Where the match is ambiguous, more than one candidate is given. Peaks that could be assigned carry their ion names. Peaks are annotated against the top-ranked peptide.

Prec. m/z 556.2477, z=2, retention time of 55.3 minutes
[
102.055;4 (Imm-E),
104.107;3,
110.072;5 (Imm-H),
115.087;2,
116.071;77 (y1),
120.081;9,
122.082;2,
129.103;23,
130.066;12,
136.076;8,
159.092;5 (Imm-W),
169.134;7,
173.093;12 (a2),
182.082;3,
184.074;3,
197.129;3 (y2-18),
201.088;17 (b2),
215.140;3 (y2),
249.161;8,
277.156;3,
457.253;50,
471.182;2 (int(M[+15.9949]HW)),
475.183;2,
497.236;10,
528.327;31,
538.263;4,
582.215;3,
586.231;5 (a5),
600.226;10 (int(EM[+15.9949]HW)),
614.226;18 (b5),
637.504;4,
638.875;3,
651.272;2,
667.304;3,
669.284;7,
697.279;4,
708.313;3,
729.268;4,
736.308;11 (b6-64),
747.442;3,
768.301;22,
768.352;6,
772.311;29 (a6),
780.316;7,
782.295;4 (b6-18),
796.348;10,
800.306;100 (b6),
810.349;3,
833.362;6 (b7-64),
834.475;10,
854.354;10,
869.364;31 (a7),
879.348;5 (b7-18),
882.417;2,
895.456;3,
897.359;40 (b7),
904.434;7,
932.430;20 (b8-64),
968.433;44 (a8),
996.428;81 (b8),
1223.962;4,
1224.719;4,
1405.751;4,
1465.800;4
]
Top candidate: AEEM[+15.9949]HWPVP, 99%
Calculated mass: 1110.4804 Da; Protein match: SH3 domain-binding protein 2 (SH3BP2, P78314); Location: 3-11

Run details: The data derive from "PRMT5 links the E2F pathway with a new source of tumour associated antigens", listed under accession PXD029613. Sample origin: Homo sapiens. The sample: strain: HCT116; material: colon cancer cells. The peptides were not produced by a protease digestion step. The peptides were measured on Orbitrap Fusion Lumos.